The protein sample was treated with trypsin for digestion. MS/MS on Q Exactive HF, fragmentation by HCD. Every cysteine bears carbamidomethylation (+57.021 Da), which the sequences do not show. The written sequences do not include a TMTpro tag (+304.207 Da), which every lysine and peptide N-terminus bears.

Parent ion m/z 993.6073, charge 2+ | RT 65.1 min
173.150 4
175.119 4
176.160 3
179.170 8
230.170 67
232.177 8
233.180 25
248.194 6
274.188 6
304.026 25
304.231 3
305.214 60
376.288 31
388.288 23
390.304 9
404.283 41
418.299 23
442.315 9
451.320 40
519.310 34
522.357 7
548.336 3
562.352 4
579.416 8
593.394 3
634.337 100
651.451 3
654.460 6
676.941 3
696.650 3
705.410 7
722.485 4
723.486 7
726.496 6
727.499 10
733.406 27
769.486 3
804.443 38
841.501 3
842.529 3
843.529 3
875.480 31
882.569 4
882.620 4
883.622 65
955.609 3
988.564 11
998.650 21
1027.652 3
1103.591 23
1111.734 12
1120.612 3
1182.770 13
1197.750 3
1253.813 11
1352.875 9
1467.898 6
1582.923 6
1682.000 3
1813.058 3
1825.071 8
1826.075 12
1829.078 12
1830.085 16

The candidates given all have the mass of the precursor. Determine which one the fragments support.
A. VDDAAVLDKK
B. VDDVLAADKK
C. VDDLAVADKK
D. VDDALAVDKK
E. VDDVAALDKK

Answer: E
Ion matches (b and y): 14 for A, 14 for B, 12 for C, 12 for D and 18 for E.

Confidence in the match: 99%
Marked peaks:
mz,ion
451.32,y1 +K
883.62,y2 +K
998.65,y3 +D
1111.73,y4 +L
1182.77,y5 +A
1253.81,y6 +A
1352.88,y7 +V
676.94,y7^2+
1467.90,y8 +D
1582.92,y9 +D
404.28,b1 +V
519.31,b2 +D
634.34,b3 +D
733.41,b4 +V
804.44,b5 +A
875.48,b6 +A
988.56,b7 +L
1103.59,b8 +D
376.29,a1
705.41,a4
548.34,DK internal
305.21,whole tag